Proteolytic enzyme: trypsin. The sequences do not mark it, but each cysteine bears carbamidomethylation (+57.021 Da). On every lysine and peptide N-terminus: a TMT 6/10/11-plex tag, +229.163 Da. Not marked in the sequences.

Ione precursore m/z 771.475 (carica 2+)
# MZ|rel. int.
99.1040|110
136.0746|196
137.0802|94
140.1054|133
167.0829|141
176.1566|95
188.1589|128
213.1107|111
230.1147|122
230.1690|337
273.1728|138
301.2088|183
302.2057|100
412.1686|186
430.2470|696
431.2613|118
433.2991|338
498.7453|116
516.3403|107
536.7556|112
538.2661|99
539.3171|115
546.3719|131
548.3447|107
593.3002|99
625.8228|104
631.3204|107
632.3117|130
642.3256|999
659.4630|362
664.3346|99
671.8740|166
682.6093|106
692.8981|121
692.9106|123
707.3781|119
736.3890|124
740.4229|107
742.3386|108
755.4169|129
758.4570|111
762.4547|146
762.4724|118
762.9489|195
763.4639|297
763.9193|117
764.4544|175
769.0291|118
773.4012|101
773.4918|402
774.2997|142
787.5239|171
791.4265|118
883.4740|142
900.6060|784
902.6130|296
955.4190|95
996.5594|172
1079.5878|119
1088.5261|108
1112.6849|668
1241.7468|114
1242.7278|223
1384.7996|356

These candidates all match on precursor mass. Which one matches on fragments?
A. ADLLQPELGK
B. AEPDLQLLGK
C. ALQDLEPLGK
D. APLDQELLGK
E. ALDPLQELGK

AEPDLQLLGK, candidate B. For the b and y ions, the match counts are 5 for A, 13 for B, 5 for C, 7 for D and 5 for E.

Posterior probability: 0.90
Peak annotations:
ion	m/z
whole tag	230.1690
b1	301.2088
b2	430.2470
y2	433.2991
y3	546.3719
y8-NH3^2+	548.3447
b4	642.3256
y4	659.4630
b5	755.4169
parent-H2O^2+	762.4724
parent-NH3^2+	762.9489
y5	787.5239
b6	883.4740
y6	900.6060
b7	996.5594
y8	1112.6849
y9	1241.7468